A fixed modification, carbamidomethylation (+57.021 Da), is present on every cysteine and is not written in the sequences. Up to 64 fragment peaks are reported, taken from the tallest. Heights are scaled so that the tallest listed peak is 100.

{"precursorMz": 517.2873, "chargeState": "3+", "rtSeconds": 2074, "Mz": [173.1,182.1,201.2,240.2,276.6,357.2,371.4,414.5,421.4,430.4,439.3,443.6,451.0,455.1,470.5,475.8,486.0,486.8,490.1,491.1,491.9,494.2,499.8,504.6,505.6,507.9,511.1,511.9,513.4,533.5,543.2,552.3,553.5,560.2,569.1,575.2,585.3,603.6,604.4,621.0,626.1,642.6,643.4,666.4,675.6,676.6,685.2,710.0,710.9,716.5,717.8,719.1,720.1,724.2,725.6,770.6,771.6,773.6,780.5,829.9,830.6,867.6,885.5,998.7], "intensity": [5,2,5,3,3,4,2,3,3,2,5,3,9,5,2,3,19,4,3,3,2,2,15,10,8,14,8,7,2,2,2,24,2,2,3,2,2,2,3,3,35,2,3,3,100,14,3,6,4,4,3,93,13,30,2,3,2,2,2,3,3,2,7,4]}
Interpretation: LSVNEVKDILEKY - 0.99
PTMs: none
Calculated monoisotopic mass: 1548.8399 Da
Precursor mass error: +0.1 ppm
Cleavages seen: 11 of 12
Residues the ladder does not order: N4-E5
Peak labels:
173.1  a2
182.1  y1
201.2  b2
439.3  y3
451.0  y11 3+
499.8  b9 2+
504.6  y8 2+
552.3  y4
553.5  y4 isotope
621.0  b11 2+
626.1  y10 2+
642.6  b6
675.6  y11 2+
719.1  y12 2+
770.6  b7
780.5  y6
885.5  b8
998.7  b9

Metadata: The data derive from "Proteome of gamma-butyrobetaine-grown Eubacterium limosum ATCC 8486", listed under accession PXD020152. The biological source of the sample is Eubacterium limosum. Experimental condition: strain: ATCC 8486; genome: CP019962.1; material: cells; treatment: gamma-butyrobetaine as growth substrate; dose: 50 mM; medium: defined anaerobic low salt medium. The proteins underwent trypsin digestion. For these measurements the instrument was Orbitrap Fusion. Low-resolution MS/MS; allow 0.5 m/z on fragment masses.